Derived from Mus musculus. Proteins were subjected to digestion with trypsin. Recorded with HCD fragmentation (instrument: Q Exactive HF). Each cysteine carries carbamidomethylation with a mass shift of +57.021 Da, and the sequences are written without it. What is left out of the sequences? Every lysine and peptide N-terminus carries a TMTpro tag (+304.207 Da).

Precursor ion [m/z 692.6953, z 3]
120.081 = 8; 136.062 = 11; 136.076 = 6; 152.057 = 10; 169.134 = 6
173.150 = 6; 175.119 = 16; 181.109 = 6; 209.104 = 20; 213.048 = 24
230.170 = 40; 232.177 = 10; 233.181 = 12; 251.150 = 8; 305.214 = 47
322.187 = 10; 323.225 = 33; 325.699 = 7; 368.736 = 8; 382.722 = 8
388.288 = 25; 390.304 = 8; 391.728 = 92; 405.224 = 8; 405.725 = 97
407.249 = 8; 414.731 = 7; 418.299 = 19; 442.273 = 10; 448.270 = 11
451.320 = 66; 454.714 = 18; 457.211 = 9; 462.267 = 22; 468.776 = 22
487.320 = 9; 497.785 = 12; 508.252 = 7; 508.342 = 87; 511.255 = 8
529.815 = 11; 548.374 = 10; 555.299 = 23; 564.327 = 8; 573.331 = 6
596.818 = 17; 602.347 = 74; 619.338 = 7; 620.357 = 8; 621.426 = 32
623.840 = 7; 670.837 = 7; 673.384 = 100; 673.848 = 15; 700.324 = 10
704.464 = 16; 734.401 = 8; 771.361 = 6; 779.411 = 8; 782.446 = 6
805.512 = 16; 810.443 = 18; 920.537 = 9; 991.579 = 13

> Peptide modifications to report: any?
Yes, namely phosphorylation on S2 and oxidation on M10.

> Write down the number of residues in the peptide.
Number of residues: 13.

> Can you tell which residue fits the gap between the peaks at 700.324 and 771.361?
The spacing comes out at 71.037. That corresponds to alanine (A), residue mass 71.037.

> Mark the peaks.
m/z 451.320: y(1)
m/z 508.342: y(2)
m/z 621.426: y(3)
m/z 418.299: b(1)
m/z 700.324: b(3)
m/z 771.361: b(4)
m/z 454.714: b(5)++
m/z 511.255: b(6)++
m/z 704.464: y(4)-CH4SO
m/z 805.512: y(5)-CH4SO
m/z 920.537: y(6)-CH4SO
m/z 991.579: y(7)-CH4SO
m/z 487.320: b(2)-H3PO4
m/z 602.347: b(3)-H3PO4
m/z 673.384: b(4)-H3PO4
m/z 810.443: b(5)-H3PO4
m/z 405.725: b(5)-H3PO4++
m/z 462.267: b(6)-H3PO4++
m/z 497.785: b(7)-H3PO4++
m/z 555.299: b(8)-H3PO4++
m/z 390.304: a(1)
m/z 181.109: internal AH-CO
m/z 209.104: internal AH
m/z 251.150: internal HL
m/z 322.187: internal AHL
m/z 305.214: intact tag

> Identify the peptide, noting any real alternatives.
IS(+79.97)DAHLADTM(+15.99)IGK
Confidence in the match: 0.99
Other possibilities: -

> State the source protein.
Spindlin-1 (Spin1, Q61142), residues 123 to 135.

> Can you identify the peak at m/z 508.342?
mz=508.342; ion=y(2); description=the last 2 residues (GK), charge 1+

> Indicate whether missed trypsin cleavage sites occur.
Zero missed sites.

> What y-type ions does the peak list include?
y1, y2 and y3.